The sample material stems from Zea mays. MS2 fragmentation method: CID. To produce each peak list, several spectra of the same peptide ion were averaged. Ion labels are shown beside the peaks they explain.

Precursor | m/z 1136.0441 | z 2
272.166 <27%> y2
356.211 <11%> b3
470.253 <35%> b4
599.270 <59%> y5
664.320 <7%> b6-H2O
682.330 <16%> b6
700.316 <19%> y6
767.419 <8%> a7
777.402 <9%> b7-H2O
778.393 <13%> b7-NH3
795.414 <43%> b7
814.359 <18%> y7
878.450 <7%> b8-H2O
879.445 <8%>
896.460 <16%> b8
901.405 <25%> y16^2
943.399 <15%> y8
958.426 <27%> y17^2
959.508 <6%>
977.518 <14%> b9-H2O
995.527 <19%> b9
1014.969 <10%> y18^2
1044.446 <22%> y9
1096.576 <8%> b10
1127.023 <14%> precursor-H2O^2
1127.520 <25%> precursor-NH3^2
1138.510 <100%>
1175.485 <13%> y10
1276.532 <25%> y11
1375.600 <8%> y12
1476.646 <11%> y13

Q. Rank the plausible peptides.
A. ELINPDITVTMTENTPDDPR, probability 0.99

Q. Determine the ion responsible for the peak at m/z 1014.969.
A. The peak at m/z 1014.969 is the ion y18^2, which here means the last 18 residues (INPDITVTMTENTPDDPR), charge 2+.

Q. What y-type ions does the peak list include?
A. y2, y5, y6, y7, y8, y9, y10, y11, y12, y13, y16, y17 and y18.

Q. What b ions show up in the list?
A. b3, b4, b6, b7, b8, b9 and b10.